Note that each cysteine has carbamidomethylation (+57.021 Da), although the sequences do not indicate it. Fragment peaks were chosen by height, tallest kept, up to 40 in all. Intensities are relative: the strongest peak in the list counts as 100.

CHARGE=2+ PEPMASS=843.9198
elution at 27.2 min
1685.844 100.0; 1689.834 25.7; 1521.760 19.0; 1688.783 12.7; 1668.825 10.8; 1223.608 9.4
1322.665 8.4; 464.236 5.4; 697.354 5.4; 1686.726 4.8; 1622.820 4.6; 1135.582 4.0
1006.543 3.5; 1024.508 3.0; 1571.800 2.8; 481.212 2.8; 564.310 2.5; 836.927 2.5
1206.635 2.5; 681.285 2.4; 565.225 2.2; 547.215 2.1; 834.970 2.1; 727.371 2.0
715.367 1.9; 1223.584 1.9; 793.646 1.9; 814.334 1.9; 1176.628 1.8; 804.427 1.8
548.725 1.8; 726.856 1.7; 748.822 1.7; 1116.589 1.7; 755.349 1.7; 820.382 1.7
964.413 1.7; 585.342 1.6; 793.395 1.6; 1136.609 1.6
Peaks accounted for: 464.236 is y4, 481.212 is b4, 681.285 is b6, 726.856 is y13++, 1006.543 is y9, 1135.582 is y10, 1206.635 is y11, 1223.608 is b11
Ranking:
* AYVM(+15.99)AETTQLVTDTK, fairly high, 90%
Mods: oxidation on M4
Theoretical neutral mass: 1685.8182 Da
Error: +4.1 ppm
Matched intensity: 12%
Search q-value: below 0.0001
Protein's organism: Escherichia coli
Observed mass: 1685.825 Da
Residues whose order the peaks leave open: A1-Y2, V3-M4, T7-V11, T12-K15

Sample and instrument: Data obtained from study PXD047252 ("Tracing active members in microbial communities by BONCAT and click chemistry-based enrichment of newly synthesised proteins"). The study's record names Saccharomyces cerevisiae and Escherichia coli str. K-12 substr. W3110. The proteins were cleaved with trypsin. Instrument | Bruker Daltonics timsTOF series.